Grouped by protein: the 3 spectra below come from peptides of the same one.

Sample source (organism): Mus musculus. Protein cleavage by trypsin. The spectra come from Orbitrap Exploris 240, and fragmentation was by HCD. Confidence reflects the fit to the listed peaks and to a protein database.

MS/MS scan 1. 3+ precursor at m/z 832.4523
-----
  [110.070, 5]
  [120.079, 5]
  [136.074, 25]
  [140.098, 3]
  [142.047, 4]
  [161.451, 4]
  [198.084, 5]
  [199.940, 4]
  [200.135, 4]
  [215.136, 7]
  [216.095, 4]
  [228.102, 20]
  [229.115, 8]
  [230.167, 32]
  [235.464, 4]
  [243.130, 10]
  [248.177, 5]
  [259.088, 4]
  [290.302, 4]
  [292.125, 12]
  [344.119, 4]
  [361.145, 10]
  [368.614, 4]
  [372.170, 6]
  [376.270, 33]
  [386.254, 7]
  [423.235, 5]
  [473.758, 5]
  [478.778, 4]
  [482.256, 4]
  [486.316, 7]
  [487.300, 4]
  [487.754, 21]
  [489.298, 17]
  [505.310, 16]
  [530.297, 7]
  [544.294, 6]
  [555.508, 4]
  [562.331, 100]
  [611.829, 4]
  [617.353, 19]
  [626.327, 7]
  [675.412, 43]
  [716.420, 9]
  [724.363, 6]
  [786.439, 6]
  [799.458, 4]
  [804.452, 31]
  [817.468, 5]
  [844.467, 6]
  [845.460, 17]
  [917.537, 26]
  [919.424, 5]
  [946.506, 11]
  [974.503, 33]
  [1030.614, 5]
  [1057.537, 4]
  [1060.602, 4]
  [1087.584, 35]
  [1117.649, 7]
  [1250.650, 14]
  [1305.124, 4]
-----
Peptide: MK[TMT6plex]QVEELYQSLLELGEK[TMT6plex] [high, 99%]
Peak assignments: 136.07 immonium Y | 198.08 internal QS-H2O | 215.14 internal EL-CO | 216.10 internal QS | 229.12 internal VE | 230.17 tag ion | 243.13 internal EL | 259.09 internal EE | 292.13 internal YQ | 372.17 internal EEL | 376.27 y1 | 423.24 b5(2+) | 486.32 internal K[TMT6plex]Q | 487.30 y2-H2O | 487.75 b6(2+) | 489.30 b2 | 505.31 y2 | 544.29 b7(2+) | 562.33 y3 | 617.35 b3 | 675.41 y4 | 716.42 b4 | 724.36 b10-H2O(2+) | 786.44 y5-H2O | 804.45 y5 | 817.47 a5 | 845.46 b5 | 917.54 y6 | 946.51 a6 | 974.50 b6 | 1030.61 y7 | 1087.58 b7 | 1117.65 y8 | 1250.65 b8

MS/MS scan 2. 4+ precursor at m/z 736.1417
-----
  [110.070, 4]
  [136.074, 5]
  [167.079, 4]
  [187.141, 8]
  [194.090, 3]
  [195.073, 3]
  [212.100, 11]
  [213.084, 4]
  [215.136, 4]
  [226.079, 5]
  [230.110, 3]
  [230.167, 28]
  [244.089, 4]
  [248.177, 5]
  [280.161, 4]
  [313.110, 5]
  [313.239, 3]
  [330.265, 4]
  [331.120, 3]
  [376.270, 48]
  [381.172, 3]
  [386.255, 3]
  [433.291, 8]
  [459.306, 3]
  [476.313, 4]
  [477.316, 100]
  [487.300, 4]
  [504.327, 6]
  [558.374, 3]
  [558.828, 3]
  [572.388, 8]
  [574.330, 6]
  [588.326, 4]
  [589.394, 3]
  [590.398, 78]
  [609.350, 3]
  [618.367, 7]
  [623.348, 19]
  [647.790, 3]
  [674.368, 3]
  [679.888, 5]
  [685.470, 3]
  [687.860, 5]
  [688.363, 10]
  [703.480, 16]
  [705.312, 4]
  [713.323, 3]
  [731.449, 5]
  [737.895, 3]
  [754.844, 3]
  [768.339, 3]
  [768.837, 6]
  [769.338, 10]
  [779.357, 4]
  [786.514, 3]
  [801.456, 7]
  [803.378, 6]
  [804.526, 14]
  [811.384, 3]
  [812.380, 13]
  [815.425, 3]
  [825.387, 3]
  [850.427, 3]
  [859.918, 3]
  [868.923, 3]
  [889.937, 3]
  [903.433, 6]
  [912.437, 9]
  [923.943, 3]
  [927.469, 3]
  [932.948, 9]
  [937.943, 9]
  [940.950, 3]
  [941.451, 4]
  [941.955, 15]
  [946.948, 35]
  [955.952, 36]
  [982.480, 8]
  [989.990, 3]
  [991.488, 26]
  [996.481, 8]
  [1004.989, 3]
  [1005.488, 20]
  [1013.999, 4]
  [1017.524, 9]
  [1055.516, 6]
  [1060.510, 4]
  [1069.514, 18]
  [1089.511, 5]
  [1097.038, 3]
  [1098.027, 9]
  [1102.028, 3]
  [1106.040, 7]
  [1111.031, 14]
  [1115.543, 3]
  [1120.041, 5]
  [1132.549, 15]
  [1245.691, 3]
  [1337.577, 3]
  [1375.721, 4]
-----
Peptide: ENSLK[TMT6plex]TDDYGRDLSSVQTLLTK[TMT6plex] [high, 99%]
Peak assignments: 136.07 immonium Y | 187.14 internal TL-CO | 212.10 internal QT-H2O | 215.14 internal TL | 226.08 b2-H2O | 230.11 internal QT | 230.17 tag ion | 244.09 b2 | 313.11 b3-H2O | 331.12 b3 | 376.27 y1 | 459.31 y2-H2O | 477.32 y2 | 558.37 internal SLK[TMT6plex] | 572.39 y3-H2O | 574.33 internal K[TMT6plex]TD | 590.40 y3 | 685.47 y4-H2O | 703.48 y4 | 786.51 y5-H2O | 801.46 b5 | 803.38 b12-H2O(2+) | 804.53 y5 | 812.38 b12(2+) | 859.92 b13-H2O(2+) | 868.92 b13(2+) | 903.43 b14-H2O(2+) | 912.44 b14(2+) | 946.95 b15-H2O(2+) | 955.95 b15(2+) | 996.48 b16-H2O(2+) | 1005.49 b16(2+) | 1017.52 b7 | 1060.51 b17-H2O(2+) | 1069.51 b17(2+) | 1111.03 b18-H2O(2+) | 1120.04 b18(2+) | 1132.55 b8

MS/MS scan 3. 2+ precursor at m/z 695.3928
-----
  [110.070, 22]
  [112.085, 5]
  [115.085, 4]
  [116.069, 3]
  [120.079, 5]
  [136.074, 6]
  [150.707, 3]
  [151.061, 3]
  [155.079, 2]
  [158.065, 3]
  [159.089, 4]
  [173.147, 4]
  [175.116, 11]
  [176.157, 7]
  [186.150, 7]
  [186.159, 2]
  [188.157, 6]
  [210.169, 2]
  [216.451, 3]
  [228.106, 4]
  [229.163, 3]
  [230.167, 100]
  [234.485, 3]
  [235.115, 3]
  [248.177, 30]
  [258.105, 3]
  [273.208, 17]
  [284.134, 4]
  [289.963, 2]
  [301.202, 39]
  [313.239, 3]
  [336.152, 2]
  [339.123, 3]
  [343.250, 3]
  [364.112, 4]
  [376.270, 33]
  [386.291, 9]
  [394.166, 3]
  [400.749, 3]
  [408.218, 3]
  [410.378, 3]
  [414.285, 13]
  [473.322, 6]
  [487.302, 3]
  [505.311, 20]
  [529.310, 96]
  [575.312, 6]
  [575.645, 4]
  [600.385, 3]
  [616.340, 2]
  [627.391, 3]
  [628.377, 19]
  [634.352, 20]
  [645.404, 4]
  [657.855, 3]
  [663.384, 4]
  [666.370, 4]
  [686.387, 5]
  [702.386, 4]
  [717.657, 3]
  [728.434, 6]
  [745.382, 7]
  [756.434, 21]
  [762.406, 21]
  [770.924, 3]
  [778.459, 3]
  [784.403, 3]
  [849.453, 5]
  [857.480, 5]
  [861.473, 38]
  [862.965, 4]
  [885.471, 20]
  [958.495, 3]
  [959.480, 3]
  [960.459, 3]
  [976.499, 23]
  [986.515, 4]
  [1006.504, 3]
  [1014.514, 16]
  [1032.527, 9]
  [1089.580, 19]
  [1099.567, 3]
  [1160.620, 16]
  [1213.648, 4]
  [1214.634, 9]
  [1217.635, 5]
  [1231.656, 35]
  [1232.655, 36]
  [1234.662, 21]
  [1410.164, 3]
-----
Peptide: [TMT6plex]-AIN[Deamidated]VQEEK[TMT6plex] [high, 99%]
Peak assignments: 230.17 tag ion | 258.11 internal QE | 273.21 a1 | 301.20 b1 | 376.27 y1 | 386.29 a2 | 414.29 b2 | 487.30 y2-H2O | 505.31 y2 | 529.31 b3 | 600.39 a4 | 616.34 y3-H2O | 628.38 b4 | 634.35 y3 | 686.39 prec-H2O(2+) | 728.43 a5 | 745.38 y4-NH3 | 756.43 b5 | 762.41 y4 | 857.48 a6 | 861.47 y5 | 885.47 b6 | 958.50 y6-H2O | 959.48 y6-NH3 | 976.50 y6 | 986.52 a7 | 1014.51 b7 | 1089.58 y7

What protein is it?
Spectrin alpha chain, non-erythrocytic 1 (Sptan1, P16546).